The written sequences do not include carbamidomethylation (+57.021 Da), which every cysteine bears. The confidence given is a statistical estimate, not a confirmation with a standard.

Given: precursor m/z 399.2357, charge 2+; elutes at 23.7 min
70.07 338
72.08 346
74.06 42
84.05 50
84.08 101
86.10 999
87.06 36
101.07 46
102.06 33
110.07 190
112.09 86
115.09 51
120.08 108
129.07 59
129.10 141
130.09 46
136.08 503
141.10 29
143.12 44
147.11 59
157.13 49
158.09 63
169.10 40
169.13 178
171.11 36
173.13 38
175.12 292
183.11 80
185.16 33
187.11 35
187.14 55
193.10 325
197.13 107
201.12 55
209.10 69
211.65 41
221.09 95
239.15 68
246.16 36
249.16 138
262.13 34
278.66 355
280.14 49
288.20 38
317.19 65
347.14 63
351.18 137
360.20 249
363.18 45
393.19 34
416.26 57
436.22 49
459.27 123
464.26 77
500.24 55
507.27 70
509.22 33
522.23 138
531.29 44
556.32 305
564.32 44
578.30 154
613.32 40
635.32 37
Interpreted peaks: Imm-P = 70.07, Imm-V = 72.08, Imm-L/I = 86.10, a2 = 101.07, Imm-R-NH3 = 112.09, b2 = 129.07, GL-CO internal = 143.12, y1-NH3 = 158.09, PV-CO internal = 169.13, GL internal = 171.11, y1 = 175.12, PV internal = 197.13, y2 = 246.16, y6 2+ = 278.66, y4 = 360.20, y5 = 459.27, y6 = 556.32
Proposed peptide: AGLPVGGAR
Match probability: 99%
Modifications: none; Precursor error: +1.6 ppm; Matched intensity: 49%; Bond coverage: 6 of 8; Protein match: Uncharacterized protein (FRAAL2646, Q0RMF9); Species: Frankia alni

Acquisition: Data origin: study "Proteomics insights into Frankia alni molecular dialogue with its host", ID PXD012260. Derived from Frankia alni ACN14a. The sample: strain: ACN14a. Digestion enzyme: trypsin. Instrument used: Q Exactive.